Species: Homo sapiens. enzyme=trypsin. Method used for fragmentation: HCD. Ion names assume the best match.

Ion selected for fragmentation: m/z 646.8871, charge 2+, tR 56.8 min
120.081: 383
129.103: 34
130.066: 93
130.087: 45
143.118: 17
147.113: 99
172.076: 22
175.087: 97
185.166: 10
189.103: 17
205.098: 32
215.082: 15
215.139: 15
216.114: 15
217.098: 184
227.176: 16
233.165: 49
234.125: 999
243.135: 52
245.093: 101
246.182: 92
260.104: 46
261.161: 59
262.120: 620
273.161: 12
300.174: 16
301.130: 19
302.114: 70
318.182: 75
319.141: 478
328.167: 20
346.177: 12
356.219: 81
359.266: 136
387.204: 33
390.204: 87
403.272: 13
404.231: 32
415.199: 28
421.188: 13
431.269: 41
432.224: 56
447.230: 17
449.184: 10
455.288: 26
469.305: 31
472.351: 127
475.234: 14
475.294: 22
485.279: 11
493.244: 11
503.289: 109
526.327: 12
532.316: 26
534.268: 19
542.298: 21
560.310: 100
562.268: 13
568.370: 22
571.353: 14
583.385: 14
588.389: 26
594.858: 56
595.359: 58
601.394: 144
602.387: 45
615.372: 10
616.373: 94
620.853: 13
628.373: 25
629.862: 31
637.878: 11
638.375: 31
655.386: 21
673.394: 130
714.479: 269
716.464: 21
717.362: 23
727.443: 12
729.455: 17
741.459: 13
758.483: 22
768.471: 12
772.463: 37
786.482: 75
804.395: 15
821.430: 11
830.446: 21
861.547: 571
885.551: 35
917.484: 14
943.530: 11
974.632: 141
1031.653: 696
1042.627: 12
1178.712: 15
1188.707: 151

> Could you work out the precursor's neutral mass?
M = (m/z − 1.00728) × 2 = 1291.760 Da.

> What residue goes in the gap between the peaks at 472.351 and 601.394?
Peak-to-peak difference 129.043; matches glutamate (E), residue mass 129.043.

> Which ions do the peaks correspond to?
147.113 → y_1 +K
246.182 → y_2 +V
359.266 → y_3 +L
472.351 → y_4 +I
601.394 → y_5 +E
714.479 → y_6 +L
861.547 → y_7 +F
974.632 → y_8 +L
1031.653 → y_9 +G
1178.712 → y_10 +F
262.120 → b_2 +NF
319.141 → b_3 +G
432.224 → b_4 +L
129.103 → y_1-H2O
130.087 → y_1-NH3
583.385 → y_5-H2O
245.093 → b_2-NH3
301.130 → b_3-H2O
302.114 → b_3-NH3
415.199 → b_4-NH3
562.268 → b_5-NH3
804.395 → b_7-NH3
917.484 → b_8-NH3
234.125 → a_2
404.231 → a_4
637.878 → p-H2O++
638.375 → p-NH3++
205.098 → int(FG)
215.139 → int(LE-CO)
227.176 → int(IL)
233.165 → int(LF-CO)
243.135 → int(LE)
261.161 → int(LF)
318.182 → int(FGL)
356.219 → int(LEI)
390.204 → int(FLE)
431.269 → int(GLFL)
455.288 → int(EILV)
469.305 → int(LEIL)
503.289 → int(LFLE)
120.081 → immonium F

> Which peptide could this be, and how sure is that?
{"NFGLFLEILVK": "firm, 99%"}

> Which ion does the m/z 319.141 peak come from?
For m/z 319.141, the assignment is b_3: the first 3 residues (NFG), charge 1+.

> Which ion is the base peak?
The signal at m/z 234.125 corresponds to a_2, namely the first 2 residues (NF), charge 1+, minus CO.